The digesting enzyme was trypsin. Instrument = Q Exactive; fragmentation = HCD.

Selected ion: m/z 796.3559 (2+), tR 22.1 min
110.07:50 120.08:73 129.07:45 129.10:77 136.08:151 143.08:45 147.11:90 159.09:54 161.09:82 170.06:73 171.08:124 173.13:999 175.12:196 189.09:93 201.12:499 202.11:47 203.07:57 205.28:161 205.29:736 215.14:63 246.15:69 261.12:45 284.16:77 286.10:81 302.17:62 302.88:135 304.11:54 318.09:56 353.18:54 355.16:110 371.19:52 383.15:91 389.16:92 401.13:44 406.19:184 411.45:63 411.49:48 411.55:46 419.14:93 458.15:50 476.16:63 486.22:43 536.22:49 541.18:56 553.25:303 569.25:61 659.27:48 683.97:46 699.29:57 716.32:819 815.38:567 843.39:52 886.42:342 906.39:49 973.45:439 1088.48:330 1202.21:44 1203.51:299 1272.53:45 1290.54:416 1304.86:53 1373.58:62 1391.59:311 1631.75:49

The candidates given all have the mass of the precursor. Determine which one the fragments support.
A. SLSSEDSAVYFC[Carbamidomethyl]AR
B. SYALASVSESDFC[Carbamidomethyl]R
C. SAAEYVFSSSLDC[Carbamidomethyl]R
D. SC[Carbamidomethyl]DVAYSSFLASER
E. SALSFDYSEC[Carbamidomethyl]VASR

Pick A, SLSSEDSAVYFC[Carbamidomethyl]AR. Series b and y, matched ions: 11 for A, 1 for B, 2 for C, 1 for D and 2 for E.

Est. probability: 99%
Fragment annotation: 120.08 is imm(F); 136.08 is imm(Y); 173.13 is a2; 175.12 is y1; 201.12 is b2; 203.07 is internal DS; 246.15 is y2; 286.10 is internal SSE-H2O; 304.11 is internal SSE; 389.16 is y3-NH3; 406.19 is y3; 419.14 is internal SSED; 486.22 is b5-H2O; 536.22 is y4-NH3; 553.25 is y4; 699.29 is y5-NH3; 716.32 is y5; 815.38 is y6; 886.42 is y7; 973.45 is y8; 1088.48 is y9; 1373.58 is y12-H2O; 1391.59 is y12